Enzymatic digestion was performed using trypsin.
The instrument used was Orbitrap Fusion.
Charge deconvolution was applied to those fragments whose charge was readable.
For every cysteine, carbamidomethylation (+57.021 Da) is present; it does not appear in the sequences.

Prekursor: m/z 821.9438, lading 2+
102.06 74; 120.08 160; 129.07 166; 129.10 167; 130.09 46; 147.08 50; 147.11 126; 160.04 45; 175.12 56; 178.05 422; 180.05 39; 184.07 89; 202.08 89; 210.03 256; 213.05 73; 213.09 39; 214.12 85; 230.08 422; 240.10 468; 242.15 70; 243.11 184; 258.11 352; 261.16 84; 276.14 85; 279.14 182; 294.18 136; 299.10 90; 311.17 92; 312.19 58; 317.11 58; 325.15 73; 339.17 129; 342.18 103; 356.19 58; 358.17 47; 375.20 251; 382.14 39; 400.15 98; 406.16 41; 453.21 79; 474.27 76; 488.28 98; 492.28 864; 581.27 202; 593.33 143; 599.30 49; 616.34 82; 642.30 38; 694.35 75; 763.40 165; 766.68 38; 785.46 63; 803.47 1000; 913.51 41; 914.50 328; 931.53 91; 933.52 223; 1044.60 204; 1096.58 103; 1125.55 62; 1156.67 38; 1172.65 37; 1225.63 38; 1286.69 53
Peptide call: EQVNQLQPLTPTFK, confident
Mods: none
Explained intensity: 59%
Backbone bonds with an ion: 10 of 13
Order not shown by the fragments: E1-Q2, P8-L9, P11-T12
Peak identities: {"147.11": "y1", "294.18": "y2", "492.28": "y4", "593.33": "y5", "803.47": "y7", "931.53": "y8", "1044.60": "y9", "1172.65": "y10", "1286.69": "y11", "258.11": "b2", "129.10": "y1-H2O", "130.09": "y1-NH3", "474.27": "y4-H2O", "785.46": "y7-H2O", "913.51": "y8-H2O", "914.50": "y8-NH3", "240.10": "b2-H2O", "339.17": "b3-H2O", "453.21": "b4-H2O", "581.27": "b5-H2O", "694.35": "b6-H2O", "102.06": "a1", "214.12": "internal VN", "242.15": "internal QL", "243.11": "internal NQ", "312.19": "internal PLT", "342.18": "internal QVN", "356.19": "internal NQL", "120.08": "immonium F"}